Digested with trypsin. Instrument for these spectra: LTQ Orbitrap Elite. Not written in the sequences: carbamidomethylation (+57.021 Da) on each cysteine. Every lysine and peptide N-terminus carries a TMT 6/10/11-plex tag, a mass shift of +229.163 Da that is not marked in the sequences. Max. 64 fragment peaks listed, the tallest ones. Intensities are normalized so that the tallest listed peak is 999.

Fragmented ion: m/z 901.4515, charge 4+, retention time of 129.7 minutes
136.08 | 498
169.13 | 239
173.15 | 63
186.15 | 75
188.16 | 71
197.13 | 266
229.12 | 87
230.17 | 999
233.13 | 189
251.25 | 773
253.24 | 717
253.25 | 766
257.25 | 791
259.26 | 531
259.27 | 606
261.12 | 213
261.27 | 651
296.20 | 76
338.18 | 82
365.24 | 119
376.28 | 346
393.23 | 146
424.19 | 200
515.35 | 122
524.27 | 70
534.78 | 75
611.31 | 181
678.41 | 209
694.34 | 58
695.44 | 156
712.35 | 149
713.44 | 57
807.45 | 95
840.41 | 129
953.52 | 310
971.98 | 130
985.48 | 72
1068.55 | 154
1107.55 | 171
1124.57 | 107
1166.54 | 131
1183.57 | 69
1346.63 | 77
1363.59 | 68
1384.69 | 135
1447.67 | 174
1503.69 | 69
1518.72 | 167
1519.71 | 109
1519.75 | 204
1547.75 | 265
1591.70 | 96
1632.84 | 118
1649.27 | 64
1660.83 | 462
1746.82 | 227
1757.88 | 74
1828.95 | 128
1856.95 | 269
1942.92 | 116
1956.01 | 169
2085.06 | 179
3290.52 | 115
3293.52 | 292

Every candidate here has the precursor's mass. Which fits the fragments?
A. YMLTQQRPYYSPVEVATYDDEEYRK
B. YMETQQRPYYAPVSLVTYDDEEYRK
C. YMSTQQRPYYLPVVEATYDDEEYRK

Answer: C (YMSTQQRPYYLPVVEATYDDEEYRK). Matches among the b and y ions: 17 for A, 12 for B and 24 for C.

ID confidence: very high
Fragment assignments: 136.08 (imm Y); 230.17 (tag ion); 296.20 (int PVV); 365.24 (a1+); 376.28 (y1+); 393.23 (b1+); 424.19 (int PYY); 515.35 (y2-NH3+); 524.27 (b2+); 534.78 (y6++); 611.31 (b3+); 678.41 (y3-NH3+); 694.34 (b4-H2O+); 695.44 (y3+); 712.35 (b4+); 807.45 (y4-NH3+); 840.41 (b5+); 953.52 (y5+); 971.98 (y14++); 1068.55 (y6+); 1107.55 (b7-NH3+); 1124.57 (b7+); 1166.54 (y7-NH3+); 1183.57 (y7+); 1346.63 (y8+); 1384.69 (b9+); 1447.67 (y9+); 1518.72 (y10+); 1519.75 (a10+); 1547.75 (b10+); 1632.84 (a11+); 1660.83 (b11+); 1746.82 (y12+); 1757.88 (b12+); 1828.95 (a13+); 1856.95 (b13+); 1956.01 (b14+); 2085.06 (b15+)